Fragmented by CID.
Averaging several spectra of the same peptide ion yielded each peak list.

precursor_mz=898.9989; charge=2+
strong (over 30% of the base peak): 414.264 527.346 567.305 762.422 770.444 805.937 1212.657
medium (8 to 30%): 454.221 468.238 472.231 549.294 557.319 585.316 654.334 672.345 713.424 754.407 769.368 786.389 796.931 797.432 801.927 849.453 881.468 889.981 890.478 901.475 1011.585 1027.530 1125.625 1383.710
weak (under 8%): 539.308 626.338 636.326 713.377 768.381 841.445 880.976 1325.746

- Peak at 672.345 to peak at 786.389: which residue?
  Gap 114.044: asparagine (N), residue mass 114.043.

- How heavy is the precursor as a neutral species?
  1795.983 Da [(m/z − 1.00728) × 2].

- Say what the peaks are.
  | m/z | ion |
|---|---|
| 414.264 | y4 |
| 527.346 | y5 +L |
| 713.424 | y6 +W |
| 770.444 | y7 +G |
| 1011.585 | y9 +IQ |
| 1125.625 | y10 +N |
| 1212.657 | y11 +S |
| 1325.746 | y12 +I |
| 762.422 | y14^2 +PT |
| 805.937 | y15^2 +S |
| 849.453 | y16^2 +S |
| 472.231 | b5 |
| 585.316 | b6 +I |
| 672.345 | b7 +S |
| 786.389 | b8 +N |
| 1027.530 | b10 +IQ |
| 1383.710 | b13 +GWL |
| 796.931 | y15-H2O^2 |
| 454.221 | b5-H2O |
| 567.305 | b6-H2O |
| 654.334 | b7-H2O |
| 768.381 | b8-H2O |
| 769.368 | b8-NH3 |
| 881.468 | b9-H2O |
| 557.319 | a6 |
| 889.981 | p-H2O^2 |
| 890.478 | p-NH3^2 |
| 626.338 | PTISNI internal |
| 797.432 | y15-H2O^2 M+1 |

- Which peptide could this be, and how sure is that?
  VSSPTISNIQGWLPGLK 99%